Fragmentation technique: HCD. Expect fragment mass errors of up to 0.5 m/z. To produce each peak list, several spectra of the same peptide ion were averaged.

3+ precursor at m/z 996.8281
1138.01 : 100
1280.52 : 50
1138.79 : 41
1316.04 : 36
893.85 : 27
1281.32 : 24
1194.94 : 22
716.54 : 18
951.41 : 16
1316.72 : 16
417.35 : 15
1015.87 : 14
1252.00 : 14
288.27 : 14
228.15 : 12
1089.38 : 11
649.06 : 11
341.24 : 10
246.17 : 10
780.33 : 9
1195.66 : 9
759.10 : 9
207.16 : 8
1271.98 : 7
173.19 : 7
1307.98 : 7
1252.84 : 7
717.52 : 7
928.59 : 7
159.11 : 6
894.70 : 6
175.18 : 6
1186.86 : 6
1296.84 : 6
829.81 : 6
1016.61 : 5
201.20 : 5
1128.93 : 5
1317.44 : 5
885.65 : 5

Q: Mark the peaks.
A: 1138.01: y19²⁺, 1280.52: y22²⁺, 1316.04: y23²⁺, 893.85: y15²⁺, 1194.94: y20²⁺, 716.54: y6, 951.41: y16²⁺, 417.35: y3, 1015.87: y17²⁺, 1252.00: y21²⁺, 288.27: y2, 228.15: b3-H2O, 1089.38: y18²⁺, 649.06: y11²⁺, 341.24: b4-H2O, 246.17: b3, 780.33: y13²⁺ or b15-H2O²⁺, 759.10: y19³⁺, 717.52: y6 13C, 928.59: y8, 159.11: b2, 175.18: y1, 1296.84: y11, 829.81: y14²⁺

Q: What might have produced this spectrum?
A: {"SASIAGNNPFEDQVFDLVRPDAIDEIR": "confident, 99%"}

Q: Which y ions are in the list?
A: y1, y2, y3, y6, y8, y11, y14, y15, y16, y17, y18, y19, y20, y21, y22 and y23.

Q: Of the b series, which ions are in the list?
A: b2 and b3.